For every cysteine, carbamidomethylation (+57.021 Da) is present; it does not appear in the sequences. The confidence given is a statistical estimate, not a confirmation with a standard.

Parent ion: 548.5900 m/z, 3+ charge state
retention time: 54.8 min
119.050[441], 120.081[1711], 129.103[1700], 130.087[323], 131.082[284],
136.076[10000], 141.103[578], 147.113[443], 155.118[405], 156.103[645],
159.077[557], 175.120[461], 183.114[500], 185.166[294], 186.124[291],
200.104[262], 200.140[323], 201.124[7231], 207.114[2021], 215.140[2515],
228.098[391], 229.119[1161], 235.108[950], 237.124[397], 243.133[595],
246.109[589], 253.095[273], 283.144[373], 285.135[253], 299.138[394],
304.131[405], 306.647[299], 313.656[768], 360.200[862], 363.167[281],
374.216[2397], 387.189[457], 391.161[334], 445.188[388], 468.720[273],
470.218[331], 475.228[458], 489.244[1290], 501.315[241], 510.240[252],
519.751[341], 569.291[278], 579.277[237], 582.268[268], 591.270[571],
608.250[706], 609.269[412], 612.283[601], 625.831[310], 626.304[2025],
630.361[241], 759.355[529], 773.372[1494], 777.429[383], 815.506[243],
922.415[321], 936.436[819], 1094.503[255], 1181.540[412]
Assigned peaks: nothing assigned
Putative peptide: no peptide assigned

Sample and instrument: The study covers Candidatus Kuenenia stuttgartensis and Candidatus Brocadia sapporoensis. The sample: material: enrichment culture biomass. Enzyme: trypsin. The measurements used Q Exactive as the mass spectrometer and HCD for fragmentation.